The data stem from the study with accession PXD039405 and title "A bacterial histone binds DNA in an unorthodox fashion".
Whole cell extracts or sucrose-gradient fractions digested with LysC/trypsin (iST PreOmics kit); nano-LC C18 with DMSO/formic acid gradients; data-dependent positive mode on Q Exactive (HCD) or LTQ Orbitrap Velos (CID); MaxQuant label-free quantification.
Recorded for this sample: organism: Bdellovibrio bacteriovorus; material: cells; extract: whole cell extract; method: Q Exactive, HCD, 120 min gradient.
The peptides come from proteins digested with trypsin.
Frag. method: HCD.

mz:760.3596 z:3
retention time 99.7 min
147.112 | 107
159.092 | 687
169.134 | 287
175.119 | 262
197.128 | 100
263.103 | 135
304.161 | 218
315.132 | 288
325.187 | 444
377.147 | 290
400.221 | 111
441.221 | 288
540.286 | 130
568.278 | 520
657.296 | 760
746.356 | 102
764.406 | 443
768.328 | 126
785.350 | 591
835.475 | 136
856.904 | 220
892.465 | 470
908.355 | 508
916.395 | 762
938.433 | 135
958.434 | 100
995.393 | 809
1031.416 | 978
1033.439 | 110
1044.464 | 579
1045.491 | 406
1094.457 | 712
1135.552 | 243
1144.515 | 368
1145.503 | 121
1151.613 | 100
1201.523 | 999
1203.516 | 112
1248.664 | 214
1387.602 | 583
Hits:
#1 KFEYPVQWGIDMQSEHER (confidence 99%)
PTMs: none | Calculated mass: 2278.0477 Da | Organism: Bdellovibrio bacteriovorus | Neutral mass: 2278.057 Da | Order not fixed by the main ion series: K1-Y4, P5-V6, S14-E15
Interpreted peaks: immonium W (159.092), int PV-CO (169.134), y1 (175.119), int PV (197.128), y2 (304.161), int PVQ (325.187), y3 (441.221), a4 (540.286), b4 (568.278), y5 (657.296), b6 (764.406), y6-NH3 (768.328), y6 (785.350), b7 (892.465), y7 (916.395), y8 (1031.416), b17-NH3++ (1044.464), b9 (1135.552), y9 (1144.515), y10 (1201.523), b10 (1248.664), y11 (1387.602)
Looks chimeric with: AGADIVSPSDMMDGR/2 at m/z 761.34, with b4 (315.132), y8 (908.355), y9 (995.393), y10 (1094.457)